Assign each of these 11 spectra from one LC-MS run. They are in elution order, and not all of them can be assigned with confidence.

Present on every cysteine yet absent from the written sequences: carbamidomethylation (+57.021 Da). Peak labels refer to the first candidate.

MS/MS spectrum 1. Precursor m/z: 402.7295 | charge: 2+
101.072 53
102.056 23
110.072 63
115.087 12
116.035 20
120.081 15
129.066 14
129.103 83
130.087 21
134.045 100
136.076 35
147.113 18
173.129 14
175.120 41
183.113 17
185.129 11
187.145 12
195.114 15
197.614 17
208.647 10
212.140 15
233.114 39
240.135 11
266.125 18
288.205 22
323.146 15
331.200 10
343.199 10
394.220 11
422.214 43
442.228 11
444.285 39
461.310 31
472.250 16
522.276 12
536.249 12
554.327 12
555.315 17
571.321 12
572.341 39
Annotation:
134.045 → y1
233.114 → y2
331.200 → b3
444.285 → b4
572.341 → b5
116.035 → y1-H2O
212.140 → b2-H2O
554.327 → b5-H2O
555.315 → b5-NH3
394.220 → parent-NH3(2+)
343.199 → internal-TLQ
101.072 → immonium Q
Top candidate: KTTLQVD (95%)
Intensity explained: 37%
Taxon: Homo sapiens
Measured neutral mass: 803.444 Da

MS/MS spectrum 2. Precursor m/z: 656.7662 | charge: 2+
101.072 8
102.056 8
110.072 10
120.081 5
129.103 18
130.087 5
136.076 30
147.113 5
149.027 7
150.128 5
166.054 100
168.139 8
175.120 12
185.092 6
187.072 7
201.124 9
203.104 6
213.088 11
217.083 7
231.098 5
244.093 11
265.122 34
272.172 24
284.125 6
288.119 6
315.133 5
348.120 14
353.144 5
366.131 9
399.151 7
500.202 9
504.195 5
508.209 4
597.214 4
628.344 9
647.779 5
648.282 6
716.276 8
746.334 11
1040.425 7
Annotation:
166.054 → y1
265.122 → y2
508.209 → y4
231.098 → b2
201.124 → y2-CH4SO
213.088 → b2-H2O
284.125 → b3-H2O
399.151 → b4-H2O
500.202 → b5-H2O
716.276 → b7-H2O
102.056 → a1
203.104 → a2
187.072 → internal-AD
217.083 → internal-DT
244.093 → internal-DQ
288.119 → internal-TAD
101.072 → immonium Q
Top candidate: ETADTDTADQVM(+15.99) (85%)
Intensity explained: 53%
Taxon: Homo sapiens
Measured neutral mass: 1311.518 Da

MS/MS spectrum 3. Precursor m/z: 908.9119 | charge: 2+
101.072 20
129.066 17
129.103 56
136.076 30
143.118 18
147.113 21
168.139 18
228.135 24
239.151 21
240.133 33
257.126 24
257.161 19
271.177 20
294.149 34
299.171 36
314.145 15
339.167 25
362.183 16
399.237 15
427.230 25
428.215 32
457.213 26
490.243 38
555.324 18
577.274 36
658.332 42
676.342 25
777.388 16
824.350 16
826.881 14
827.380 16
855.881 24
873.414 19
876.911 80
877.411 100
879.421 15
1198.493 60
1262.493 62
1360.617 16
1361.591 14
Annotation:
147.113 → y1
294.149 → y2
457.213 → y3
1262.493 → y10
228.135 → b3
299.171 → b4
427.230 → b5
555.324 → b6
1360.617 → b13
129.103 → y1-H2O
1198.493 → y10-CH4SO
143.118 → a2
271.177 → a4
399.237 → a5
876.911 → parent-CH4SO(2+)
257.126 → internal-GAQ
101.072 → immonium Q
136.076 → immonium Y
877.411 → parent-CH4SO(2+) M+1
Top candidate: GIGAQKPYDDDAEYM(+15.99)K (90%)
Intensity explained: 59%
Taxon: Homo sapiens
Measured neutral mass: 1815.809 Da

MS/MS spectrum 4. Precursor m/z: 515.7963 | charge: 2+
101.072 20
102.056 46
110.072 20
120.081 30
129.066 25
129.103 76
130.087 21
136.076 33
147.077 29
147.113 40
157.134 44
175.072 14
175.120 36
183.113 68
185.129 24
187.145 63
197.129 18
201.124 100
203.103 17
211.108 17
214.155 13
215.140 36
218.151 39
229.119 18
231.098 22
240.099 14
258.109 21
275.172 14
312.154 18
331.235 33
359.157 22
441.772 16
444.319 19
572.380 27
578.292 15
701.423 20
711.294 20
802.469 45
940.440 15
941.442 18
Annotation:
147.113 → y1
218.151 → y2
331.235 → y3
444.319 → y4
572.380 → y5
701.423 → y6
802.469 → y7
229.119 → b2
129.103 → y1-H2O
130.087 → y1-NH3
211.108 → b2-H2O
312.154 → b3-H2O
102.056 → a1
201.124 → a2
359.157 → internal-TEQ
101.072 → immonium Q
Top candidate: EVTEQILAK (99%)
Intensity explained: 47%
Taxon: Homo sapiens
Measured neutral mass: 1029.578 Da

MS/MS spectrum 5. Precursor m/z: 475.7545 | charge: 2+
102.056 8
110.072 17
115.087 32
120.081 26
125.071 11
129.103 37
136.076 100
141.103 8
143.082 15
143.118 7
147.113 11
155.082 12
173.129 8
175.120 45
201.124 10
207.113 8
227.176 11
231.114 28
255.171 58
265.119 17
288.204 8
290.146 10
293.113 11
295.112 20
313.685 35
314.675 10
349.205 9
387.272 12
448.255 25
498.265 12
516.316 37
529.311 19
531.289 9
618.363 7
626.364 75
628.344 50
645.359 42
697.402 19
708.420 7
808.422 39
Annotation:
175.120 → y1
288.204 → y2
387.272 → y3
516.316 → y4
645.359 → y5
808.422 → y6
143.082 → b2
125.071 → b2-H2O
115.087 → a2
102.056 → immonium E
136.076 → immonium Y
Top candidate: AAYEEVIR (99%)
Intensity explained: 38%
Taxon: Homo sapiens
Measured neutral mass: 949.494 Da

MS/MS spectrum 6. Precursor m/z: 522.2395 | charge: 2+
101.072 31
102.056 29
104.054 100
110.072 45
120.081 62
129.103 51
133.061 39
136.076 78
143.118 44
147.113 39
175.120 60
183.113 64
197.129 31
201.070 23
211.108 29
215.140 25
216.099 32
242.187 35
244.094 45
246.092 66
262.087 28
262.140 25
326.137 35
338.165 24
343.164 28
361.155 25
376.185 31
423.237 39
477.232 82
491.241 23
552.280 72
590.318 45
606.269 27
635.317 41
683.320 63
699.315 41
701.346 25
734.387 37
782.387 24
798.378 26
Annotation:
175.120 → y1
423.237 → y3
552.280 → y4
683.320 → y5
782.387 → y6
262.087 → b2
361.155 → b3
102.056 → immonium E
104.054 → immonium M
120.081 → immonium F
Top candidate: M(+15.99)NVMEFTR (95%)
Intensity explained: 30%
Taxon: Homo sapiens
Measured neutral mass: 1042.464 Da

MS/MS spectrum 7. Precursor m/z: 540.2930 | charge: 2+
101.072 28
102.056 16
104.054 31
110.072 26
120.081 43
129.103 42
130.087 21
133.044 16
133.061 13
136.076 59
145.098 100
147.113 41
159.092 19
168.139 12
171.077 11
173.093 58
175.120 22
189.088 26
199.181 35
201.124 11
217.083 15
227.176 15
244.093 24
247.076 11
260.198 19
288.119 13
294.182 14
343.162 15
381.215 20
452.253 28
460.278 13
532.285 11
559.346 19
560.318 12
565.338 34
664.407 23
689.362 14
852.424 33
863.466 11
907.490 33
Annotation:
147.113 → y1
294.182 → y2
381.215 → y3
452.253 → y4
565.338 → y5
664.407 → y6
907.490 → y8
173.093 → b2
288.119 → b3
129.103 → y1-H2O
130.087 → y1-NH3
145.098 → a2
244.093 → internal-DQ
343.162 → internal-DQV
101.072 → immonium Q
120.081 → immonium F
Top candidate: TADQVIASFK (99%)
Intensity explained: 53%
Taxon: Homo sapiens
Measured neutral mass: 1078.571 Da

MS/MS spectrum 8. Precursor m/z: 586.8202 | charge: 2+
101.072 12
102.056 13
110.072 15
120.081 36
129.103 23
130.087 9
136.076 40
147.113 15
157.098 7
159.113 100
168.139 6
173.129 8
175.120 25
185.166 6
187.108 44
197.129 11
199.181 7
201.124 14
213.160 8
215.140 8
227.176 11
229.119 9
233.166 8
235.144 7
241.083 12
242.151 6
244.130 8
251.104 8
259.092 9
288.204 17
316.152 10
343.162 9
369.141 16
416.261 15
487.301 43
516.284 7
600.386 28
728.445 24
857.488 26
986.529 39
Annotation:
175.120 → y1
288.204 → y2
416.261 → y3
487.301 → y4
600.386 → y5
728.445 → y6
857.488 → y7
986.529 → y8
187.108 → b2
316.152 → b3
159.113 → a2
201.124 → internal-VE-CO
229.119 → internal-VE
241.083 → internal-EE-H2O
242.151 → internal-QL
259.092 → internal-EE
101.072 → immonium Q
102.056 → immonium E
Top candidate: SVEEQLAQLR (99%)
Intensity explained: 62%
Measured neutral mass: 1171.626 Da

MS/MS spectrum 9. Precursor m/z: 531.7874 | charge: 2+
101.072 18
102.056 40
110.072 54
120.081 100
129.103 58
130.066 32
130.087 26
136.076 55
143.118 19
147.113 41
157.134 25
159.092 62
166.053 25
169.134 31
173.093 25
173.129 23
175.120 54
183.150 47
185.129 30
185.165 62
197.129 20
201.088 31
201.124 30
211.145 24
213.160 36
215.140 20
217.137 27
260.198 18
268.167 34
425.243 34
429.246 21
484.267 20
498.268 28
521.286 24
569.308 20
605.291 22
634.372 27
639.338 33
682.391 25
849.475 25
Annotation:
175.120 → y1
521.286 → y4
634.372 → y5
102.056 → a1
101.072 → immonium Q
120.081 → immonium F
Top candidate: EGEILQAFR (45%); alternatively ETGQRTSRK (20%)
More than one peptide fits the precursor and some of the fragments.
Measured neutral mass: 1061.560 Da

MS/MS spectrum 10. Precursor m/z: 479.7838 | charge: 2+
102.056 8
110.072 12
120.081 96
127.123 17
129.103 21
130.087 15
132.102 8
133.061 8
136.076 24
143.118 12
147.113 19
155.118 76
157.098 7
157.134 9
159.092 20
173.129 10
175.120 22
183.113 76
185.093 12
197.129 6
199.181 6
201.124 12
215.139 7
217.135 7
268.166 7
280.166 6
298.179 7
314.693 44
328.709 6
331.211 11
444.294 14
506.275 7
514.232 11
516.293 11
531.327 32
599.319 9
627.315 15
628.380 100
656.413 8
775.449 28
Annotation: none
Top candidate: no reliable match
Measured neutral mass: 957.553 Da

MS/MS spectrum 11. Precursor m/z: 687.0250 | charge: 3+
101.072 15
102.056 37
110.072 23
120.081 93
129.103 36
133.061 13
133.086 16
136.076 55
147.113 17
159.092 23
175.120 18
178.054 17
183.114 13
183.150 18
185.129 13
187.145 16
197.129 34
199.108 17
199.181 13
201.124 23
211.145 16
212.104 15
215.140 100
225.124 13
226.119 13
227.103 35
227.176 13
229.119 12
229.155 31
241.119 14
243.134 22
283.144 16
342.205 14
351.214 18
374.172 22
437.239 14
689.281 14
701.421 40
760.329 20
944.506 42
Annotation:
147.113 → y1
701.421 → y6
351.214 → y6(2+)
944.506 → y9
243.134 → b2
129.103 → y1-H2O
342.205 → y6-H2O(2+)
225.124 → b2-H2O
102.056 → a1
215.140 → a2
183.150 → internal-LP-CO
185.129 → internal-AL
199.108 → internal-PE-CO
211.145 → internal-LP
227.103 → internal-PE
374.172 → internal-PEF
760.329 → internal-PEFWEA
120.081 → immonium F
159.092 → immonium W
Top candidate: ELPEFWEALGGEPSEIKK (60%)
Measured neutral mass: 2058.053 Da

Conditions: Origin (species): Homo sapiens. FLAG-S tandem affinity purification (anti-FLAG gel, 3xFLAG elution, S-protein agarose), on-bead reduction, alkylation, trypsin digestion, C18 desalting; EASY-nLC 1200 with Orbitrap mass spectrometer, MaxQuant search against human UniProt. Sample conditions: strain: SK-MEL-103; material: cells; treatment: bait: FLAG-S-NRAS Q61R; extract: tandem affinity purification (anti-FLAG then S-protein). Peptides were generated by digestion with trypsin. MS2 spectra: HCD, acquired on Q Exactive.